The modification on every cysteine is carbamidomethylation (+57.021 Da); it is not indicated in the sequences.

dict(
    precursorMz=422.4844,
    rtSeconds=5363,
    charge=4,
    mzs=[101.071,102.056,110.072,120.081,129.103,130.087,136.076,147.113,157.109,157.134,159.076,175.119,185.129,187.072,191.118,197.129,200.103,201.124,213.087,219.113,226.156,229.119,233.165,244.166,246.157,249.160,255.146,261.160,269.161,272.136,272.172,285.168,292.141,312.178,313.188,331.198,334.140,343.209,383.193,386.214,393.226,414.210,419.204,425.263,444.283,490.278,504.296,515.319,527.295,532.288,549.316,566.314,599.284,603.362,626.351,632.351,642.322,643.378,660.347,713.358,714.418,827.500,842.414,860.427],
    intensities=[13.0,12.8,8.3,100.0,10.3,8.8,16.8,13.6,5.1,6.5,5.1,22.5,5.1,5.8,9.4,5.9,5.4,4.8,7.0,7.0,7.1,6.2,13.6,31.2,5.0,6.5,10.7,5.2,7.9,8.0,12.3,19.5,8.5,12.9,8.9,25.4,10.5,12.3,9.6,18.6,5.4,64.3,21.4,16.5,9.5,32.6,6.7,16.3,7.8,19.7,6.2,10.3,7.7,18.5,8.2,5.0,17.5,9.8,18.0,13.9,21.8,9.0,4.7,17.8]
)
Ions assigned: 101.07 is imm. Q, 102.06 is imm. E, 120.08 is imm. F, 129.10 is y1-H2O, 130.09 is y1-NH3, 147.11 is y1, 157.13 is internal LA-CO, 159.08 is internal DA-CO, 185.13 is internal LA, 187.07 is internal DA, 191.12 is internal AF-CO, 200.10 is internal AQ, 201.12 is internal LS, 219.11 is internal AF, 226.16 is y2-H2O, 229.12 is internal LD, 233.17 is internal FL-CO, 244.17 is y2, 249.16 is y5-H2O++, 255.15 is b4-H2O++, 261.16 is internal FL, 285.17 is b2, 313.19 is y3-H2O, 331.20 is y3, 334.14 is internal DAF, 386.21 is a3, 414.21 is b3, 444.28 is y4, 515.32 is y5, 527.30 is b4, 626.35 is y6-NH3, 642.32 is b5, 643.38 is y6, 713.36 is b6, 714.42 is y7, 827.50 is y8, 842.41 is b7-H2O, 860.43 is b7
Sequence: RQELDAFLAQALSPK
Est. probability: 99%
Chemical formula: C75H123N21O23; Share of listed intensity explained: 65%; Bond coverage: 13 of 14; Protein's organism: Homo sapiens; Measured neutral mass: 1685.908 Da

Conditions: Material from Homo sapiens was analysed. Experimental condition: material: bladder tissue; method: LC-MS/MS, Q Exactive HF. Protease for the digest: trypsin. Fragmentation method: HCD.